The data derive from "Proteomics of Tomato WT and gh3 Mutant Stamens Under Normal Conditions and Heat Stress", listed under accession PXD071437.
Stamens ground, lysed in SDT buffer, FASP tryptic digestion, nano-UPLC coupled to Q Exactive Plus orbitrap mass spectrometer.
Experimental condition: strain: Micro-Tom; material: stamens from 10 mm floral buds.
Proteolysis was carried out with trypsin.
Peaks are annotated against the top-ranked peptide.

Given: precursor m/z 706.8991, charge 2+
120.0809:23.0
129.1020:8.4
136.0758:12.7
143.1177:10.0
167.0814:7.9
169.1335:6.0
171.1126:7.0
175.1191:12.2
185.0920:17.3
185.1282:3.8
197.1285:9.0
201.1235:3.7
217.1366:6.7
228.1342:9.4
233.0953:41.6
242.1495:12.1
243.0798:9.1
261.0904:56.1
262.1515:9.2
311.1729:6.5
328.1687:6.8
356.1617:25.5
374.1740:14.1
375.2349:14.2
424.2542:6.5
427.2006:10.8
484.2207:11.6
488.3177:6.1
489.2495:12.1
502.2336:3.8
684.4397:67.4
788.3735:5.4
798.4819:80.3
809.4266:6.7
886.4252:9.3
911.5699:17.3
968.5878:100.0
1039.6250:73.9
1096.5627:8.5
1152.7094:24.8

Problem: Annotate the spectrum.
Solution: 175.1191 = y1 | 262.1515 = y2 | 375.2349 = y3 | 488.3177 = y4 | 684.4397 = y6 | 798.4819 = y7 | 911.5699 = y8 | 968.5878 = y9 | 1039.6250 = y10 | 1152.7094 = y11 | 261.0904 = b2 | 374.1740 = b3 | 502.2336 = b5 | 243.0798 = b2-H2O | 356.1617 = b3-H2O | 427.2006 = b4-H2O | 484.2207 = b5-H2O | 233.0953 = a2 | 143.1177 = internal GI-CO | 169.1335 = internal PV-CO | 171.1126 = internal GI | 185.1282 = internal LA | 197.1285 = internal PV | 201.1235 = internal IS | 228.1342 = internal IN | 242.1495 = internal LAG | 311.1729 = internal NPV | 424.2542 = internal INPV

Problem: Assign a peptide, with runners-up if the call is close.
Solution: EMLAGINPVIISR
Est. probability: 0.99
Not ruled out: none found

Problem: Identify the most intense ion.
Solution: At m/z 968.5878 the ion is y9, which denotes the last 9 residues (GINPVIISR), charge 1+.

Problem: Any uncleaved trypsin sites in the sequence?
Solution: Zero.